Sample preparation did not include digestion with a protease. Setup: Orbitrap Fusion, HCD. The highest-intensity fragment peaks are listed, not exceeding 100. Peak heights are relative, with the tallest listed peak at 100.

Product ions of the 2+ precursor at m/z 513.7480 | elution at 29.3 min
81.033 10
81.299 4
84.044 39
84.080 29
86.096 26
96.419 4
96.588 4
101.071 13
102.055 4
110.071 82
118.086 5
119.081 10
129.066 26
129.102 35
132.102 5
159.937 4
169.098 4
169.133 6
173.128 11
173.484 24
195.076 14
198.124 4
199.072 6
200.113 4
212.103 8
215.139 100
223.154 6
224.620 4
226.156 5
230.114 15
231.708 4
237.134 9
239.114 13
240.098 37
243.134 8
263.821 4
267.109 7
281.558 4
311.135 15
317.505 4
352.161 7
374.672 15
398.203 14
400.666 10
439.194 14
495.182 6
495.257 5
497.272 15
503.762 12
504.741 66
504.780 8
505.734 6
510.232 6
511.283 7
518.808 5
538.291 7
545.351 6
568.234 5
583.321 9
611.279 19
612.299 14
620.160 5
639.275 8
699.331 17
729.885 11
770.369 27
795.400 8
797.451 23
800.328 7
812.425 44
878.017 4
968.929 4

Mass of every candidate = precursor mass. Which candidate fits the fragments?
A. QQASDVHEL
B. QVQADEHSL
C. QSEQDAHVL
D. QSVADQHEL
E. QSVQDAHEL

Choice A (QQASDVHEL). How many b and y ions does each candidate match? 6 for A, 1 for B, 1 for C, 2 for D and 2 for E.

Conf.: almost certain
Marked peaks: 132.102 y1 +L, 398.203 y3 +HE, 497.272 y4 +V, 612.299 y5 +D, 699.331 y6 +S, 770.369 y7 +A, 243.134 y2-H2O, 239.114 b2-H2O, 240.098 b2-NH3, 311.135 b3-NH3, 611.279 b6-H2O, 374.672 b7-H2O++, 439.194 b8-H2O++, 101.071 a1, 504.741 prec-H2O++, 352.161 int DVH, 84.044 Imm-E-H2O, 86.096 Imm-L/I, 102.055 Imm-E, 110.071 Imm-H